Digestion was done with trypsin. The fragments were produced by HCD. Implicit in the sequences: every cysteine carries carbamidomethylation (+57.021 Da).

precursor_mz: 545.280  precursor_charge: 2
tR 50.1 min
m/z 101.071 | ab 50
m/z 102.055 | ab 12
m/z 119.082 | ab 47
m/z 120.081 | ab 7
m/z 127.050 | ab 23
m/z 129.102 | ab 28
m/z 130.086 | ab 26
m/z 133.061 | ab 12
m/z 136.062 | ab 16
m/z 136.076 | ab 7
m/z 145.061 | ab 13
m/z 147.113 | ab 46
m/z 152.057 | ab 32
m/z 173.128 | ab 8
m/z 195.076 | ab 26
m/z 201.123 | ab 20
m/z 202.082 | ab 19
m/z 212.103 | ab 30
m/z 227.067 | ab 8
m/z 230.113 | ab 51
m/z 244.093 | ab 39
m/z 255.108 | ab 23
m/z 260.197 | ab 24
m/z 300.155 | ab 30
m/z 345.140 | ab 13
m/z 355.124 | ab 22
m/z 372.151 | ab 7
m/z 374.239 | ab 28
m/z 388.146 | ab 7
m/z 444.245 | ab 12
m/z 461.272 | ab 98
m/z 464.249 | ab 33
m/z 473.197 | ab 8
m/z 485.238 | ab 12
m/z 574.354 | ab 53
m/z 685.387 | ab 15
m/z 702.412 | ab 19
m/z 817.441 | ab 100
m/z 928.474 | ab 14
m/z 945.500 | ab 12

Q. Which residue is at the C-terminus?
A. K, lysine.

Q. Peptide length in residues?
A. Its length is 9 residues.

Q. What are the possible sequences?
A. (carb)-TQDQISNIK
Match probability: 0.99

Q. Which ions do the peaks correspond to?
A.
101.071 → Q immonium
129.102 → y1-H2O
130.086 → y1-NH3
145.061 → b1
147.113 → y1
173.128 → int IS-CO
201.123 → int IS
202.082 → int SN
244.093 → int QD
255.108 → b2-H2O
260.197 → y2
372.151 → int QDQ
374.239 → y3
388.146 → b3
444.245 → y4-NH3
461.272 → y4
464.249 → y8-H2O^2+
485.238 → int QDQI
574.354 → y5
685.387 → y6-NH3
702.412 → y6
817.441 → y7
928.474 → y8-NH3
945.500 → y8